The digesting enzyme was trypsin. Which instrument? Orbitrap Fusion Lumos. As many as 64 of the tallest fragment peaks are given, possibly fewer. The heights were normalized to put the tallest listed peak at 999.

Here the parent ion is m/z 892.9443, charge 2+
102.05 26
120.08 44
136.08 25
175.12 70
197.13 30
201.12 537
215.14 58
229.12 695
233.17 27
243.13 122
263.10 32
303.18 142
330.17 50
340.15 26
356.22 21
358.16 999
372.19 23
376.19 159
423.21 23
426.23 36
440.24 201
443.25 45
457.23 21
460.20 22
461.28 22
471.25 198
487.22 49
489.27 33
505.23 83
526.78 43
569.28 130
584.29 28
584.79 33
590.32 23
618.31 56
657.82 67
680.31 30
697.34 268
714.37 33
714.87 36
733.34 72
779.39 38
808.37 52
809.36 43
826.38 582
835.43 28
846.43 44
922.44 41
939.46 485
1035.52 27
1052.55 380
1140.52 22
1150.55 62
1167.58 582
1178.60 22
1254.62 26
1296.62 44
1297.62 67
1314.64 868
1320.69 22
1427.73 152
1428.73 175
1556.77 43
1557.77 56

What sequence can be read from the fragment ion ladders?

Neutral precursor mass: 1783.874 Da, from m/z 892.9443 at charge 2+.

y series, read from the C-terminus, starting from water plus a proton (19.018):
y1 175.12: +156.10 = R
y2 303.18: +128.06 = Q
y3 440.24: +137.06 = H
y4 569.28: +129.04 = E
y5 697.34: +128.06 = Q
y6 826.38: +129.04 = E
y7 939.46: +113.08 = L/I
y8 1052.55: +113.09 = L/I
y9 1167.58: +115.03 = D
y10 1314.64: +147.06 = F
y11 1427.73: +113.09 = L/I
y12 1556.77: +129.04 = E
From the last y ion to the whole peptide (MH+): 228.11 = a gap (could be D + L/I, or E + V, or M + P, in either order)

Beginning at a proton (1.007), read the b ions from the N-terminus:
b2 229.12: +228.11 = a gap (could be D + L/I, or E + V, or M + P, in either order)
b3 358.16: +129.04 = E
b4 471.25: +113.09 = L/I
b5 618.31: +147.06 = F
b6 733.34: +115.03 = D
b7 846.43: +113.09 = L/I

Sequence with mass gaps: {228.11}ELFDLLEQEHQR. Mass does not tell L from I, so L stands for either.

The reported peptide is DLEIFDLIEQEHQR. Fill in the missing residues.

The gap of 228.11 is DL, calculated 228.111.
Total: 1783.874 Da calculated, 1783.874 Da from the precursor.

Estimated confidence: very strong, 99%
Peak assignments: 102.05 = imm(E), 120.08 = imm(F), 175.12 = y1, 201.12 = a2, 215.14 = internal LE-CO, 229.12 = b2, 243.13 = internal LE, 263.10 = internal FD, 303.18 = y2, 330.17 = a3, 340.15 = b3-H2O, 356.22 = internal LEI, 358.16 = b3, 376.19 = internal IFD, 423.21 = y3-NH3, 440.24 = y3, 443.25 = a4, 471.25 = b4, 489.27 = internal IFDL, 505.23 = internal EIFD, 526.78 = y8^2+, 569.28 = y4, 584.29 = y9^2+, 584.79 = y9^2+ iso1, 590.32 = a5, 618.31 = b5, 657.82 = y10^2+, 680.31 = y5-NH3, 697.34 = y5, 714.37 = y11^2+, 714.87 = y11^2+ iso1, 733.34 = b6, 808.37 = y6-H2O, 809.36 = y6-NH3, 826.38 = y6, 835.43 = y13^2+, 846.43 = b7, 922.44 = y7-NH3, 939.46 = y7, 1035.52 = y8-NH3, 1052.55 = y8, 1150.55 = y9-NH3, 1167.58 = y9, 1296.62 = y10-H2O, 1297.62 = y10-NH3, 1314.64 = y10, 1427.73 = y11, 1428.73 = y11 iso1, 1556.77 = y12, 1557.77 = y12 iso1